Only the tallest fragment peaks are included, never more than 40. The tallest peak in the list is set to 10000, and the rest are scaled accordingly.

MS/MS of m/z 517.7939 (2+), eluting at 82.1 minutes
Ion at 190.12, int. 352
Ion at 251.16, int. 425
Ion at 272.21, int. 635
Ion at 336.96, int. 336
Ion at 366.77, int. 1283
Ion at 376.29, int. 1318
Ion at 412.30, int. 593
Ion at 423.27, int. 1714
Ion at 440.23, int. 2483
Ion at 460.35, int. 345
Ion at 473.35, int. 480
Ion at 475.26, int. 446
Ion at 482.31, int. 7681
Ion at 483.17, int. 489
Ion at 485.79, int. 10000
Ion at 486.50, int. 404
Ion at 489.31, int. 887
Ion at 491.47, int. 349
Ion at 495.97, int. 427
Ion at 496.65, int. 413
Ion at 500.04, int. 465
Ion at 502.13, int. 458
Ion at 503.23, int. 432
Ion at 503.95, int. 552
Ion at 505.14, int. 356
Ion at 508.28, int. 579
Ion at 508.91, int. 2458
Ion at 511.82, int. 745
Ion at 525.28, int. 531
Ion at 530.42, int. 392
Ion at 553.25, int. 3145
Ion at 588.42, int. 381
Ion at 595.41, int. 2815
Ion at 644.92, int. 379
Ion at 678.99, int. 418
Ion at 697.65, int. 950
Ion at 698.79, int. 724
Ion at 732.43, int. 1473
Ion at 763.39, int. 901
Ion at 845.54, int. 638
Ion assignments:
ion	m/z
b1+	190.12
y2+	272.21
y6++	366.77
a3+	412.30
y7++	423.27
b3+	440.23
y4+	482.31
y4+ 13C	483.17
precursor-H2O++	508.91
a4+	525.28
b4+	553.25
y5+	595.41
y6+	732.43
b6+	763.39
y7+	845.54
ID: (ac)-M(ox)LHLPLPR
ID confidence: 0.99
Next best: -
Modifications: acetylation on the N-terminus and oxidation on M1
Precursor error: -1.0 ppm
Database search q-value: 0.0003
Precursor neutral mass: 1033.573 Da
Order not fixed by the main ion series: P5-L6, P7-R8

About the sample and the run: Source species: Homo sapiens. Recorded for this sample: fraction: 18. Digest: trypsin. Measured on Orbitrap Fusion Lumos (CID). The fragment scans are low resolution (about ±0.5 m/z).